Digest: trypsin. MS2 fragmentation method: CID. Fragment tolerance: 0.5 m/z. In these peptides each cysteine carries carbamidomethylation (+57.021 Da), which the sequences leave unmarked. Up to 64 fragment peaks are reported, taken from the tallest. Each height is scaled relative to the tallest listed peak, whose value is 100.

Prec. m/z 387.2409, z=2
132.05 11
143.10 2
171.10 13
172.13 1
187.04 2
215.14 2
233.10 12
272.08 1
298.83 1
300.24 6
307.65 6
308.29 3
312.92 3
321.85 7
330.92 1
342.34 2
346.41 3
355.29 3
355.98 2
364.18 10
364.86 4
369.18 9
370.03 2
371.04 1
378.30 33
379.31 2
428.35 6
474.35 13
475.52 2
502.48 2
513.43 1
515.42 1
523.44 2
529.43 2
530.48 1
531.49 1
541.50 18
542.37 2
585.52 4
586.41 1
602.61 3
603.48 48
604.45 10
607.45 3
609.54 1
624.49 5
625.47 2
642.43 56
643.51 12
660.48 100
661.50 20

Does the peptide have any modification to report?
The answer is no.

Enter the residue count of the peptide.
7 residues in total.

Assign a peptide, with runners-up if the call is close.
IGEKITL (0.99)

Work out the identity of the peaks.
660.48 (y6), 642.43 (b6), 603.48 (y5), 378.30 (parent-H2O^2+), 661.50 (y6 M+1), 541.50 (b5), 474.35 (y4), 171.10 (b2), 233.10 (y2), 643.51 (b6 M+1), 132.05 (y1), 604.45 (y5 M+1), 300.24 (b3), 428.35 (b4), 624.49 (b6-H2O), 346.41 (y3), 475.52 (y4 M+1), 542.37 (b5 M+1), 143.10 (a2)

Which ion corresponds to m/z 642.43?
m/z 642.43 is b6: the first 6 residues (IGEKIT), charge 1+.

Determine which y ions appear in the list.
y1, y2, y3, y4, y5 and y6.

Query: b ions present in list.
b2, b3, b4, b5 and b6.